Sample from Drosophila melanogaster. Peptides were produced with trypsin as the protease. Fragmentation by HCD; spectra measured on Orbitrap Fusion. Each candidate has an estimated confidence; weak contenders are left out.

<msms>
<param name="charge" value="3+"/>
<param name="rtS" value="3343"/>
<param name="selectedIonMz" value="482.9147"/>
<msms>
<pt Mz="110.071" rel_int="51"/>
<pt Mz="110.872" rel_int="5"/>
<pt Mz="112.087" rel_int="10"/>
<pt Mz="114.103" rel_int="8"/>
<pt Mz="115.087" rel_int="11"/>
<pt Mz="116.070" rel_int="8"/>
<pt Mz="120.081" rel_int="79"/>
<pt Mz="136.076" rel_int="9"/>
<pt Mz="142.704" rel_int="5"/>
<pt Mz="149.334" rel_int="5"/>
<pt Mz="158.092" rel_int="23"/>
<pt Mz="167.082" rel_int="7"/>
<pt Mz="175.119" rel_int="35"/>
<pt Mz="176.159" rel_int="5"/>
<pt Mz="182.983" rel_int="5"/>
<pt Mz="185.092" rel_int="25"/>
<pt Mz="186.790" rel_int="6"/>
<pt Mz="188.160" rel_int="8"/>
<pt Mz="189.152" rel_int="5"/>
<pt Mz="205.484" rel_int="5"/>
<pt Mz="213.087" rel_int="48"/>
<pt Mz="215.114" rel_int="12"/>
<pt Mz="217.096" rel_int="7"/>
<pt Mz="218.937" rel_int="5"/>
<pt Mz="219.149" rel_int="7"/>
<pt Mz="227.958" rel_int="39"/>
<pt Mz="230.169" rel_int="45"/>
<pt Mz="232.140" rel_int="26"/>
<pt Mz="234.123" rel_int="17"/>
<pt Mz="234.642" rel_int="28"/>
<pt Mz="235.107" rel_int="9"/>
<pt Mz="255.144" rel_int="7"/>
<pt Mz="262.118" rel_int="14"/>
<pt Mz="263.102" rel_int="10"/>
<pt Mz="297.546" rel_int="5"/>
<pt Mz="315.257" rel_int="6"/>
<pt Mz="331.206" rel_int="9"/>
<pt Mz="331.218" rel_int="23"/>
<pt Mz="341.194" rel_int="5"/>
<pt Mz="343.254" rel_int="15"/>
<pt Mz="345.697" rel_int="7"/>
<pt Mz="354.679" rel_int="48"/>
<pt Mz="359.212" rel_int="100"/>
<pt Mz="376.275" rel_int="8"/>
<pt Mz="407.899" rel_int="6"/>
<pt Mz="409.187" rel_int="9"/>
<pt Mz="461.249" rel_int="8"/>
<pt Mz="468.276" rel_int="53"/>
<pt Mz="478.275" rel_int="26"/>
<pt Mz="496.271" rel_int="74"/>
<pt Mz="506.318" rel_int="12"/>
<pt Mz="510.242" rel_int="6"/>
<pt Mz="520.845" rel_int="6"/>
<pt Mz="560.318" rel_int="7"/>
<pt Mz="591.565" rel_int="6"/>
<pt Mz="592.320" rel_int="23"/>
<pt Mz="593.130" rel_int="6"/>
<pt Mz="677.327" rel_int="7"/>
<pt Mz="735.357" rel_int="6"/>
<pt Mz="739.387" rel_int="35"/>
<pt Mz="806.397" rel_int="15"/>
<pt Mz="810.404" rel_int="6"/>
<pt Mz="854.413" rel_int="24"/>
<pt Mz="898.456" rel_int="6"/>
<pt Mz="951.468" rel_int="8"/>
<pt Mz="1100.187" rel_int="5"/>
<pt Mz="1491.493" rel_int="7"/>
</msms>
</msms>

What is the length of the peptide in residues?
Residues: 10.

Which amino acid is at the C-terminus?
R, arginine.

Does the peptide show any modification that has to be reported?
Yes, the peptide bears a TMT 6/10/11-plex tag on the N-terminus.

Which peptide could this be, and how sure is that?
- [TMT6plex]-EHPDFNFVGR, probability 99%

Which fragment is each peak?
175.12: y1
232.14: y2
331.21: y3
478.28: y4
592.32: y5
739.39: y6
854.41: y7
951.47: y8
359.21: b1
496.27: b2
354.68: b4++
158.09: y1-NH3
215.11: y2-NH3
461.25: y4-NH3
331.22: a1
468.28: a2
185.09: int PD-CO
213.09: int PD
234.12: int FN-CO
235.11: int DF-CO
262.12: int FN
263.10: int DF
409.19: int FNF
110.07: immonium H
112.09: immonium R-NH3
120.08: immonium F
230.17: tag ion